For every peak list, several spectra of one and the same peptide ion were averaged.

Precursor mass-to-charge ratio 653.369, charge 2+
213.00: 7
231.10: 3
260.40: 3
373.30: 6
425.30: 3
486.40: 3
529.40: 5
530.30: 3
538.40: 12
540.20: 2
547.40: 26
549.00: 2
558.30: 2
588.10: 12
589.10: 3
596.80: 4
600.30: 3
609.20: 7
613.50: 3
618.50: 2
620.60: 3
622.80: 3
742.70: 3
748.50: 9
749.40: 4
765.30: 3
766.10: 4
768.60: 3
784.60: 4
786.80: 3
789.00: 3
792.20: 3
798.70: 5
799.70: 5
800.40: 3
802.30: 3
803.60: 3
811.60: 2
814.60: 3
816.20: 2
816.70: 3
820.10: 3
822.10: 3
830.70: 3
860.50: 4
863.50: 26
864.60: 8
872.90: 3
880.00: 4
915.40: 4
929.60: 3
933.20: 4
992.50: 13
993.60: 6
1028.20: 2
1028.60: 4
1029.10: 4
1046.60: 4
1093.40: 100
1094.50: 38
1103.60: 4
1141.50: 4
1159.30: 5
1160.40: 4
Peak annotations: 1093.40 y9, 1094.50 y9 13C, 547.40 y9++, 863.50 y7, 992.50 y8, 538.40 y9-H2O++, 588.10 y10-H2O++ or y10-NH3++, 748.50 y6, 864.60 y7 13C, 213.00 b2, 993.60 y8 13C, 373.30 y3, 915.40 b8-H2O, 1046.60 b9, 749.40 y6 13C, 1141.50 b10-H2O, 486.40 y4, 425.30 b4-H2O, 802.30 b7-H2O, 540.20 b5-H2O, 558.30 b5
Rank 1: LVTEDDFILLK (0.99)
PTMs: none
Theoretical neutral mass: 1304.7228 Da
Explained intensity: 66%
Cleavages seen: 7 of 10
Protein's organism: Schizosaccharomyces pombe
Order not shown by the fragments: L1-V2, D6-F7, L10-K11

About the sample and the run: Sample source (organism): Schizosaccharomyces pombe. Fragment ions were generated by CID. MS2 resolution: low (0.5 m/z tolerance).